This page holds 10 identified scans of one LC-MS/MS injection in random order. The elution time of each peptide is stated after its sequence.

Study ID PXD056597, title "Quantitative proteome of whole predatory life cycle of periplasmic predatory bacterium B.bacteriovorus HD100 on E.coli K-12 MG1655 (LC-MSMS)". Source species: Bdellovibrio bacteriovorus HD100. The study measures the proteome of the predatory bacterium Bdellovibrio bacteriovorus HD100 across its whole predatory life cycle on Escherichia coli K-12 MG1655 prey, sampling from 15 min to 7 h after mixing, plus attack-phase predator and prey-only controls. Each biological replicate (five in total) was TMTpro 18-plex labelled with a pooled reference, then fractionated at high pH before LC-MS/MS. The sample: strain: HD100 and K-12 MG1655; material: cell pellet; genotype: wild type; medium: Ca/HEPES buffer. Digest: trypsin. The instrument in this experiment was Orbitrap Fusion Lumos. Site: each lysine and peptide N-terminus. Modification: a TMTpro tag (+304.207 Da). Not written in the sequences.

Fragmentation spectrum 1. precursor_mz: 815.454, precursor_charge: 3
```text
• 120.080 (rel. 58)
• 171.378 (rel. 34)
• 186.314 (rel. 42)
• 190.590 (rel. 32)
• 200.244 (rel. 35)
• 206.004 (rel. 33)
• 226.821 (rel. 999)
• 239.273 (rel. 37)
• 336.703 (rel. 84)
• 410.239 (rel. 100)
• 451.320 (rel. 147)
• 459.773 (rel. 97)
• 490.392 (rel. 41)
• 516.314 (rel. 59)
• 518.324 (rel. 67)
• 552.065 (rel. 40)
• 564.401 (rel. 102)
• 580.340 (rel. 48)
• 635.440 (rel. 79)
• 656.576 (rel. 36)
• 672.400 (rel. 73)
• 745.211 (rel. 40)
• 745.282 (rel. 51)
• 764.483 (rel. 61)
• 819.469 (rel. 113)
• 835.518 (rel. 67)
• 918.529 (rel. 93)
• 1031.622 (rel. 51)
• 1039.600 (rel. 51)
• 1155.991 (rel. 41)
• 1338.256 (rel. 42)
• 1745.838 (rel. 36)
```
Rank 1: VNPGFVLGADMGFAEAIK [0.99]
Fragment ions: 451.320 y1 +K, 564.401 y2 +I, 635.440 y3 +A, 764.483 y4 +E, 835.518 y5 +A, 1039.600 y7 +GF, 518.324 b2 +VN, 672.400 b4 +PG, 819.469 b5 +F, 918.529 b6 +V, 1031.622 b7 +L, 120.080 immonium F
Retention time: 90.7 min

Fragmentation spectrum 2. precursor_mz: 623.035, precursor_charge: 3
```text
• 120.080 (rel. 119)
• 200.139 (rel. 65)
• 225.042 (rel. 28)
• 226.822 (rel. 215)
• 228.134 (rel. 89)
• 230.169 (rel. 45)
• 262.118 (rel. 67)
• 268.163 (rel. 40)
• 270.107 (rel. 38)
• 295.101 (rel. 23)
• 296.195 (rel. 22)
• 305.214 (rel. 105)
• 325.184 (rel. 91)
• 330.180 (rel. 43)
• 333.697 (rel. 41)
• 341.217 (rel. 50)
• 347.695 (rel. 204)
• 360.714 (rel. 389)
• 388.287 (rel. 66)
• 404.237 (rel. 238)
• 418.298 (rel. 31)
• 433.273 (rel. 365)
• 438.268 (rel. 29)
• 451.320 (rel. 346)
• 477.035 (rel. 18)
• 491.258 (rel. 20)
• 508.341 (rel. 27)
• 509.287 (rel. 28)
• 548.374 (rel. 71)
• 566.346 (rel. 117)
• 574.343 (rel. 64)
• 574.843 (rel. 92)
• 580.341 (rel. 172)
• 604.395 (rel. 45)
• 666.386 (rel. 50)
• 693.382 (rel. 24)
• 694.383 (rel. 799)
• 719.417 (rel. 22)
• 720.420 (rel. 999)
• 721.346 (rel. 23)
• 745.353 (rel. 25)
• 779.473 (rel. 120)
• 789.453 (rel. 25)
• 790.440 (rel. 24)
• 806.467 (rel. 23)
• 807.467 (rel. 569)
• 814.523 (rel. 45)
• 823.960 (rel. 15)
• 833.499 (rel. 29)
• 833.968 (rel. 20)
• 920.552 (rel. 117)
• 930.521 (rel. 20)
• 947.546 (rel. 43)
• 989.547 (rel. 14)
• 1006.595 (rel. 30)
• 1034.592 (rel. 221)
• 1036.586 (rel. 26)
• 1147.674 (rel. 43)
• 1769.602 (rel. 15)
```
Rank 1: QFNLLNLPGDK [0.99]
Fragment ions: 451.320 y1 +K, 566.346 y2 +D, 720.420 y4 +PG, 360.714 y4²⁺, 833.499 y5 +L, 947.546 y6 +N, 433.273 b1 +Q, 580.341 b2 +F, 694.383 b3 +N, 807.467 b4 +L, 920.552 b5 +L, 1034.592 b6 +N, 1147.674 b7 +L, 930.521 y6-NH3, 789.453 b4-H2O, 790.440 b4-NH3, 666.386 a3, 779.473 a4, 1006.595 a6, 200.139 int(NL-CO), 228.134 int(NL), 262.118 int(FN), 268.163 int(LPG), 270.107 int(PGD), 325.184 int(NLP), 341.217 int(NLL), 438.268 int(LNLP), 120.080 immonium F, 305.214 tag ion
Retention time: 83.4 min

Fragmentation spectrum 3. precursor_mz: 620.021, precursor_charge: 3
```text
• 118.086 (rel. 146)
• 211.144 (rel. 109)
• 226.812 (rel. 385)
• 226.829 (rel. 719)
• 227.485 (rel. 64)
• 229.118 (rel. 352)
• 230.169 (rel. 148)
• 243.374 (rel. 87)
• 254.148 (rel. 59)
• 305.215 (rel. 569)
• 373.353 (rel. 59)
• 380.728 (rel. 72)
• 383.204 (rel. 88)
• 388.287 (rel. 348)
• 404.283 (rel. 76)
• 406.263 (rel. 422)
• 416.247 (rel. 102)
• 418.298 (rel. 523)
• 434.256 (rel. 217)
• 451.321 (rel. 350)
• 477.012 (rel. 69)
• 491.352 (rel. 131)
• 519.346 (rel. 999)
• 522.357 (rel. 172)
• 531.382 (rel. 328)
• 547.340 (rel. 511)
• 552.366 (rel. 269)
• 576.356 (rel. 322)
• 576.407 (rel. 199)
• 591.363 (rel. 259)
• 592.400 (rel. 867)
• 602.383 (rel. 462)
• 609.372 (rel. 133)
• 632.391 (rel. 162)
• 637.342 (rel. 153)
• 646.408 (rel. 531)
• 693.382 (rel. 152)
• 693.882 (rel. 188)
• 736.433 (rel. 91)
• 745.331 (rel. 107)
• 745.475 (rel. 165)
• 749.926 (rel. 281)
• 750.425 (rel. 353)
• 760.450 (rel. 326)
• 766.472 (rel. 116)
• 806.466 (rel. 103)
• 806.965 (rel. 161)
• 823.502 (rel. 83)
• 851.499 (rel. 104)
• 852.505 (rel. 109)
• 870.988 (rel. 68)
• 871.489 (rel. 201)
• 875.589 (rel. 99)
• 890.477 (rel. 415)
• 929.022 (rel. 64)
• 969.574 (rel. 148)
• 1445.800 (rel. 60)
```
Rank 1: ELVEDPERLLLEV [0.99]
Fragment ions: 118.086 y1 +V, 434.256 b1 +E, 547.340 b2 +L, 646.408 b3 +V, 890.477 b5 +ED, 693.382 b9²⁺, 749.926 b10²⁺ +L, 806.466 b11²⁺ +L, 870.988 b12²⁺ +E, 229.118 y2-H2O, 406.263 a1, 519.346 a2, 383.204 int(PER), 609.372 int(PERLL), 305.215 tag ion, 693.882 b9²⁺ M+1, 750.425 b10²⁺ M+1, 806.965 b11²⁺ M+1
Retention time: 89.8 min

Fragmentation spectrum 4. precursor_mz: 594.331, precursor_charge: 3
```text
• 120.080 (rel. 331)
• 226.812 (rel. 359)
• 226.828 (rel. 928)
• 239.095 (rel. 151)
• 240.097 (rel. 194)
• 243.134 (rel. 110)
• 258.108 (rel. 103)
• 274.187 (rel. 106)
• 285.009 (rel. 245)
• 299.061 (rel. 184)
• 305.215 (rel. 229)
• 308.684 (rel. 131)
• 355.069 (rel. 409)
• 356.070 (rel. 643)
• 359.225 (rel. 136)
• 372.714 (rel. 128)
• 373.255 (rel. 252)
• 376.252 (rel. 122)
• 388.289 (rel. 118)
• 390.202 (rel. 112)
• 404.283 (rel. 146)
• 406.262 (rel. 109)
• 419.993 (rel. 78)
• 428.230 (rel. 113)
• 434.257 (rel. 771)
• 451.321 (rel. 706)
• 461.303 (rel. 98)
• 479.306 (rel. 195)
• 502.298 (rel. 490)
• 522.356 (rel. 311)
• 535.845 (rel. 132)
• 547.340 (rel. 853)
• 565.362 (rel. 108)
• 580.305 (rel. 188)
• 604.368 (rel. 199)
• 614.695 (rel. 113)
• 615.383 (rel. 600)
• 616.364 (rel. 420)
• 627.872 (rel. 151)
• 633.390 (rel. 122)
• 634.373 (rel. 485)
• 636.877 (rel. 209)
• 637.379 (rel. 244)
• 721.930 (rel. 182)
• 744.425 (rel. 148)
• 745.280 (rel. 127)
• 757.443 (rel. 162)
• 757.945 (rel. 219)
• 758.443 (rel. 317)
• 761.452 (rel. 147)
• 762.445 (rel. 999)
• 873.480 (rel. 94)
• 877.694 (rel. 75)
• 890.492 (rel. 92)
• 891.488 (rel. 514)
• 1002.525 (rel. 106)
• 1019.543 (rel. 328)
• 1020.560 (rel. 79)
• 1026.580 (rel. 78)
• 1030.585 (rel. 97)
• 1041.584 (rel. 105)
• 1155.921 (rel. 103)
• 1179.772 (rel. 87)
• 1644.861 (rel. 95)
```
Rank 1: ELSQQEFIEVVR [0.99]
Fragment ions: 274.187 y2 +VR, 373.255 y3 +V, 502.298 y4 +E, 615.383 y5 +I, 891.488 y7 +EF, 434.257 b1 +E, 547.340 b2 +L, 634.373 b3 +S, 890.492 b5 +QQ, 616.364 b3-H2O, 744.425 b4-H2O, 406.262 a1, 240.097 int(QE-H2O), 243.134 int(IE), 258.108 int(QE), 390.202 int(EFI), 120.080 immonium F, 305.215 tag ion
Retention time: 73.1 min

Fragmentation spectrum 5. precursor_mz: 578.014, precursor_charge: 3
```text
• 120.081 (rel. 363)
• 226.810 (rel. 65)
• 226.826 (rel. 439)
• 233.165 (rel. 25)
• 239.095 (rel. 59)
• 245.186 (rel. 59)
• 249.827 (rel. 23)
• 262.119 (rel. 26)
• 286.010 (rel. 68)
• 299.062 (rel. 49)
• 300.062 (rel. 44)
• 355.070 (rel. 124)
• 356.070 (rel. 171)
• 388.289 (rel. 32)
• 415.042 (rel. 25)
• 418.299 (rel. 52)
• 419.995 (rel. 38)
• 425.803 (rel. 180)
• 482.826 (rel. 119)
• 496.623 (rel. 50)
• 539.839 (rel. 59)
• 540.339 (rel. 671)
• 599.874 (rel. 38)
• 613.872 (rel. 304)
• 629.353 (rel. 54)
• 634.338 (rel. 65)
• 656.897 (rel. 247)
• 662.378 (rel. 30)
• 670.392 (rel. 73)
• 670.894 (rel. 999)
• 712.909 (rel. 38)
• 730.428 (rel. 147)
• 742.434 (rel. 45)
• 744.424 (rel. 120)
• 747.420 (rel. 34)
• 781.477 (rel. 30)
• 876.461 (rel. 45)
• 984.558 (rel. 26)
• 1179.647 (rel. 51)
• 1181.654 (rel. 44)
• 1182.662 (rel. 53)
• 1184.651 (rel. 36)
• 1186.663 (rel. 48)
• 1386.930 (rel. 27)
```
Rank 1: LKNDFNFIL [0.99]
Fragment ions: 245.186 y2 +IL, 418.299 b1 +L, 425.803 b2²⁺ +K, 482.826 b3²⁺ +N, 540.339 b4²⁺ +D, 613.872 b5²⁺ +F, 670.894 b6²⁺ +N, 744.424 b7²⁺ +F, 662.378 b6-NH3²⁺, 262.119 int(FN), 120.081 immonium F
Retention time: 89.3 min

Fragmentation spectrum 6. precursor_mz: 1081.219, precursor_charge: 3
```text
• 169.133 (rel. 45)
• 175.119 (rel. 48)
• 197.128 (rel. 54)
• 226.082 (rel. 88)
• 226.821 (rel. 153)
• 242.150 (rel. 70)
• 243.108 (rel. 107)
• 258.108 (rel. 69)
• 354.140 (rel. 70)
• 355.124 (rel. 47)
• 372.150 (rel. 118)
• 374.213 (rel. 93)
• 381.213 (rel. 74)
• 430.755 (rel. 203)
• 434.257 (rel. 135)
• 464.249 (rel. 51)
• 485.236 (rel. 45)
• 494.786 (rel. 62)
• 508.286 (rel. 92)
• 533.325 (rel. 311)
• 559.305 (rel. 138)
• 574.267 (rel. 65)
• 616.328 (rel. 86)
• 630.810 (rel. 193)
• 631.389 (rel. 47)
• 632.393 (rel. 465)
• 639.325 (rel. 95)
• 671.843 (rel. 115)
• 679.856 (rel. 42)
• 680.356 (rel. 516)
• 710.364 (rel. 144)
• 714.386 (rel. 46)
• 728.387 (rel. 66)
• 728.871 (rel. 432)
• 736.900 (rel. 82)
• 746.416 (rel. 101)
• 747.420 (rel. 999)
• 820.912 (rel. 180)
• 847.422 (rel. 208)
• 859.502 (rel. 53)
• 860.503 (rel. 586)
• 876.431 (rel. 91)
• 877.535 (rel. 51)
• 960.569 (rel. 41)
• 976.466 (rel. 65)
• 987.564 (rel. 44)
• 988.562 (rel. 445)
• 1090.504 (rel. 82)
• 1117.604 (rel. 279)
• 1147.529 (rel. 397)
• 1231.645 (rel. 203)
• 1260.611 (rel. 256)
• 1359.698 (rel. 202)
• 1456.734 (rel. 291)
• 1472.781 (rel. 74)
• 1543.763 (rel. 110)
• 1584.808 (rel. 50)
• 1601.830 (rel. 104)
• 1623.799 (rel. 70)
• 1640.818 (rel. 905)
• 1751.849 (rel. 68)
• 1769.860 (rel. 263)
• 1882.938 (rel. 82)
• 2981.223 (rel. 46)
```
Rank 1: EVVDLQENQIEPSPVLGNEHAMSFVR [0.99]
Fragment ions: 175.119 y1 +R, 508.286 y4 +SFV, 639.325 y5 +M, 710.364 y6 +A, 847.422 y7 +H, 976.466 y8 +E, 1090.504 y9 +N, 1147.529 y10 +G, 574.267 y10²⁺, 1260.611 y11 +L, 630.810 y11²⁺, 1456.734 y13 +PV, 728.871 y13²⁺, 1543.763 y14 +S, 1640.818 y15 +P, 820.912 y15²⁺, 1769.860 y16 +E, 434.257 b1 +E, 533.325 b2 +V, 632.393 b3 +V, 747.420 b4 +D, 860.503 b5 +L, 988.562 b6 +Q, 1117.604 b7 +E, 1231.645 b8 +N, 1359.698 b9 +Q, 1472.781 b10 +I, 1601.830 b11 +E, 1623.799 y15-NH3, 1751.849 y16-H2O, 876.431 y16-H2O²⁺, 1584.808 b11-NH3, 960.569 a6, 169.133 int(PV-CO), 197.128 int(PV), 242.150 int(LQ), 243.108 int(NQ), 258.108 int(QE), 354.140 int(QEN-H2O), 372.150 int(QEN), 381.213 int(PSPV), 485.236 int(LQEN)
Retention time: 77.8 min

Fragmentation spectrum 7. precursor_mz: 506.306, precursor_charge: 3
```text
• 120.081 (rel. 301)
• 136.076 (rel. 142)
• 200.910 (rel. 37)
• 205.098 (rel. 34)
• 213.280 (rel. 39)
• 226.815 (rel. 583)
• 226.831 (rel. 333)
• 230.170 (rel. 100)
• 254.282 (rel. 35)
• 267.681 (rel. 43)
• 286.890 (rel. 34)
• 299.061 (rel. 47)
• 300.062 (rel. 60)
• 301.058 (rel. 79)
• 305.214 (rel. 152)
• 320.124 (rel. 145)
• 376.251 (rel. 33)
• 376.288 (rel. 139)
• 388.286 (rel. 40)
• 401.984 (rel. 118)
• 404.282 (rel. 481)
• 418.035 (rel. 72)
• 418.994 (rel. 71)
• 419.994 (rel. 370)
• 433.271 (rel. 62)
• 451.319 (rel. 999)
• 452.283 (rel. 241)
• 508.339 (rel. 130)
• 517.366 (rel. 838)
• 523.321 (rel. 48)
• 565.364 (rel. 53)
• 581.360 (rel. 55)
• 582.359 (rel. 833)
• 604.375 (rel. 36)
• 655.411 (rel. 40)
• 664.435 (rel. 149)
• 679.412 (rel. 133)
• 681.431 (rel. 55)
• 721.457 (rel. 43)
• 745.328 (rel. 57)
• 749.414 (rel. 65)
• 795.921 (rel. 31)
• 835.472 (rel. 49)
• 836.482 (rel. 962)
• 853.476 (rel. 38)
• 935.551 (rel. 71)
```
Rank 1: VLFGDVMK [0.99]
Fragment ions: 451.319 y1 +K, 582.359 y2 +M, 681.431 y3 +V, 853.476 y5 +GD, 404.282 b1 +V, 517.366 b2 +L, 664.435 b3 +F, 721.457 b4 +G, 836.482 b5 +D, 935.551 b6 +V, 835.472 y5-H2O, 376.288 a1, 205.098 int(FG), 320.124 int(FGD), 120.081 immonium F, 305.214 tag ion
Retention time: 83.0 min

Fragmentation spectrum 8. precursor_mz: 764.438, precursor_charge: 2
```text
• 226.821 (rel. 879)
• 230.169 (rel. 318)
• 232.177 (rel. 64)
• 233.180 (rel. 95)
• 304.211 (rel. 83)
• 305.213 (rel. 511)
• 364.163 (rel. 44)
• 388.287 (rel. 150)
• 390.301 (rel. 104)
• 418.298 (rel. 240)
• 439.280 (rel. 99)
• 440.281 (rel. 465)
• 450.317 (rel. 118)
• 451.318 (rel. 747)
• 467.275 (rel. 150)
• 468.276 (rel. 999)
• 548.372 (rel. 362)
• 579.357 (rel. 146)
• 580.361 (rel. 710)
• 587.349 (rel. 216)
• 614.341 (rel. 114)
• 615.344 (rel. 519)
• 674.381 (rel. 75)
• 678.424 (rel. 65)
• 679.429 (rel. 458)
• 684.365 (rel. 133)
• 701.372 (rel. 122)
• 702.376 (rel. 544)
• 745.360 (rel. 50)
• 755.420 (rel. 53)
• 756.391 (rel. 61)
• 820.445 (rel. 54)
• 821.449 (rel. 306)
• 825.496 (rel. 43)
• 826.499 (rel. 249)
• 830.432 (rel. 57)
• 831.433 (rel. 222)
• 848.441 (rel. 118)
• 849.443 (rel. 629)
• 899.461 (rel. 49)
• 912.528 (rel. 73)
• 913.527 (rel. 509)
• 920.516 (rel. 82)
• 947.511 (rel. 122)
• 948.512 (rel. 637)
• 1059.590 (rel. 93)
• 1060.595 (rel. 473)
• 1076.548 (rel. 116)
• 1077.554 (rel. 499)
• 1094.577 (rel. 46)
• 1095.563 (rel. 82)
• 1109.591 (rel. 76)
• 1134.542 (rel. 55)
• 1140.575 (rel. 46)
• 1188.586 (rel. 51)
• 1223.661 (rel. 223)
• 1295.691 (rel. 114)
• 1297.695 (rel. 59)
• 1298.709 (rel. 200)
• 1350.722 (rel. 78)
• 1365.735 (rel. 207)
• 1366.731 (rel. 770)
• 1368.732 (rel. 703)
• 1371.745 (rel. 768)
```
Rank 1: YFSFVEK [0.99]
Fragment ions: 451.318 y1 +K, 580.361 y2 +E, 679.429 y3 +V, 826.499 y4 +F, 913.527 y5 +S, 1060.595 y6 +F, 468.276 b1 +Y, 615.344 b2 +F, 702.376 b3 +S, 849.443 b4 +F, 948.512 b5 +V, 1077.554 b6 +E, 684.365 b3-H2O, 831.433 b4-H2O, 440.281 a1, 587.349 a2, 674.381 a3, 821.449 a4, 920.516 a5, 305.213 tag ion
Retention time: 79.2 min

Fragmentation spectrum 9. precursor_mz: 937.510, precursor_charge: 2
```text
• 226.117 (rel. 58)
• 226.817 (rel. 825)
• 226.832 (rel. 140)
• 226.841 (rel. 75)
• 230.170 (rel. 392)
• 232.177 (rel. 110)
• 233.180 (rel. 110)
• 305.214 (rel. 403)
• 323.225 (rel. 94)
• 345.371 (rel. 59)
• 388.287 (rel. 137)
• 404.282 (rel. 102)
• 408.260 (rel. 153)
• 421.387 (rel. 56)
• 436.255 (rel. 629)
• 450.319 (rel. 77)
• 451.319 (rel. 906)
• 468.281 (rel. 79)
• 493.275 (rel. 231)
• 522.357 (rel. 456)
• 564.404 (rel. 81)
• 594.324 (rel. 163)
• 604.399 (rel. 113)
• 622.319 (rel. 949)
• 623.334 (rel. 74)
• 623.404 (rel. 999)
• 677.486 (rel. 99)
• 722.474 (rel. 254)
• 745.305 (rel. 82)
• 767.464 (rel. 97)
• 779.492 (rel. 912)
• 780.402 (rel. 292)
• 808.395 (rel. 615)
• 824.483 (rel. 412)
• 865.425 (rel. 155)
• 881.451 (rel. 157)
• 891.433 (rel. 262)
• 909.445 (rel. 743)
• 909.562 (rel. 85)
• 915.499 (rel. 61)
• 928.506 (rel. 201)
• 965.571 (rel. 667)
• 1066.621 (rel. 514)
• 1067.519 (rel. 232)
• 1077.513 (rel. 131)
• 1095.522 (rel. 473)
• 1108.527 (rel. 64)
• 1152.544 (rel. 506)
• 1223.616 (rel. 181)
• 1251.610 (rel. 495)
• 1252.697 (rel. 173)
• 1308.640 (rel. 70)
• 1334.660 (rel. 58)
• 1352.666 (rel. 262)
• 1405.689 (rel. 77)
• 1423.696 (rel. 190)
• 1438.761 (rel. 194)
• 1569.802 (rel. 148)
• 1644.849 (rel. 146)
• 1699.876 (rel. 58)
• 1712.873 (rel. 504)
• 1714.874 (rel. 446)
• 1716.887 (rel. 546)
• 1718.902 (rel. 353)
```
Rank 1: MGEWTWGVTAK [0.99]
Fragment ions: 451.319 y1 +K, 522.357 y2 +A, 623.404 y3 +T, 722.474 y4 +V, 779.492 y5 +G, 965.571 y6 +W, 1066.621 y7 +T, 1252.697 y8 +W, 1438.761 y10 +GE, 436.255 b1 +M, 493.275 b2 +G, 622.319 b3 +E, 808.395 b4 +W, 909.445 b5 +T, 1095.522 b6 +W, 1152.544 b7 +G, 1251.610 b8 +V, 1352.666 b9 +T, 1423.696 b10 +A, 891.433 b5-H2O, 1077.513 b6-H2O, 1334.660 b9-H2O, 1405.689 b10-H2O, 408.260 a1, 594.324 a3, 780.402 a4, 881.451 a5, 1223.616 a8, 928.506 parent-H2O²⁺, 305.214 tag ion
Retention time: 82.1 min

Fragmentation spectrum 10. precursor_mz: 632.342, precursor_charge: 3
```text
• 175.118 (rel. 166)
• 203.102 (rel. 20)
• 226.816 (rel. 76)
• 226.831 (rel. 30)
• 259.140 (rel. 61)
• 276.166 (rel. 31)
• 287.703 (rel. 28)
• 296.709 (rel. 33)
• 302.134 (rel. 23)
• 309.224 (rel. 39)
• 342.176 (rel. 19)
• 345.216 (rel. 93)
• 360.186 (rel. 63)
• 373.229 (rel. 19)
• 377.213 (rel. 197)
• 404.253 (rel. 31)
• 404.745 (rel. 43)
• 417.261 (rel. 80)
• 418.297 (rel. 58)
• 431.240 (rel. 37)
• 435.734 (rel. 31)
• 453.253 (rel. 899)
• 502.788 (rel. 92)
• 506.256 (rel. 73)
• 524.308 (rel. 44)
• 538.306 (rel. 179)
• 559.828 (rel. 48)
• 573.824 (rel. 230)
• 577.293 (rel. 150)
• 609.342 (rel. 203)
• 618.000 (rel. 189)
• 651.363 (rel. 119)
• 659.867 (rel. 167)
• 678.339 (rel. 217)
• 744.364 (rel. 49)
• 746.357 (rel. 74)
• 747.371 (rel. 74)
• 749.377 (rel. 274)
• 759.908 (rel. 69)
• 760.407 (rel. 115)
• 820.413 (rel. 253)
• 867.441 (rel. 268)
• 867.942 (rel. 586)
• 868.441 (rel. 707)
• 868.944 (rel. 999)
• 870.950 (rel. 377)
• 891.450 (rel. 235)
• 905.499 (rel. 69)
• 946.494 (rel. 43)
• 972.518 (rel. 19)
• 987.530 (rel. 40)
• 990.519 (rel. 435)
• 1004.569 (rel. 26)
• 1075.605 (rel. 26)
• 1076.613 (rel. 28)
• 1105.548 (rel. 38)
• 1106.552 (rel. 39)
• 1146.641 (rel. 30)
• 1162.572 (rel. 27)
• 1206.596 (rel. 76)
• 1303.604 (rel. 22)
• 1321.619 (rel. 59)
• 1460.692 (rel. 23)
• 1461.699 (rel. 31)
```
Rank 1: IRDTDVAAATAETTR [0.99]
Fragment ions: 175.118 y1 +R, 276.166 y2 +T, 377.213 y3 +T, 506.256 y4 +E, 577.293 y5 +A, 678.339 y6 +T, 749.377 y7 +A, 820.413 y8 +A, 891.450 y9 +A, 990.519 y10 +V, 1105.548 y11 +D, 1206.596 y12 +T, 1321.619 y13 +D, 418.297 b1 +I, 287.703 b2²⁺ +R, 345.216 b3²⁺ +D, 905.499 b5 +TD, 453.253 b5²⁺, 1004.569 b6 +V, 502.788 b6²⁺, 1075.605 b7 +A, 538.306 b7²⁺, 1146.641 b8 +A, 573.824 b8²⁺, 609.342 b9²⁺ +A, 659.867 b10²⁺ +T, 759.908 b12²⁺ +AE, 259.140 y2-NH3, 360.186 y3-NH3, 1303.604 y13-H2O, 1460.692 y14-NH3, 203.102 int(TT), 302.134 int(TAE), 760.407 b12²⁺ M+1, 1076.613 b7 M+1, 1106.552 y11 M+1, 1461.699 y14-NH3 M+1
Retention time: 45.8 min